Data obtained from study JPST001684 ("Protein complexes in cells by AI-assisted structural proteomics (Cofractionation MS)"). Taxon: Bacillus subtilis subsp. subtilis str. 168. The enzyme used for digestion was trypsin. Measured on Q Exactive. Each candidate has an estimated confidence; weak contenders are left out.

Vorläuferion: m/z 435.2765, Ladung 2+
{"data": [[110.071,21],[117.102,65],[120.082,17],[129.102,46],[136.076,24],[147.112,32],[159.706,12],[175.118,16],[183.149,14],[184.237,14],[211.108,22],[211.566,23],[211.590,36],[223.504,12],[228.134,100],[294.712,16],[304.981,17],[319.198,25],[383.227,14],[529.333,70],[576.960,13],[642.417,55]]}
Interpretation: VQLPLATK (prob. 99%)
Elemental formula: C40H72N10O11
Monoisotopic mass: 868.5382 Da
Error: +0.3 ppm
Share of listed intensity explained: 55%
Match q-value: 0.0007
From protein: Glycine betaine transport system permease protein OpuAB (opuAB, P46921)
Protein positions: 200-207
Order not shown by the fragments: V1-Q2, P4-L5, A6-T7
Fragment ions: 129.102 = y(1)-H2O; 147.112 = y(1); 211.108 = b(2)-NH3; 228.134 = b(2); 319.198 = y(3); 383.227 = PLAT internal; 529.333 = y(5); 642.417 = y(6)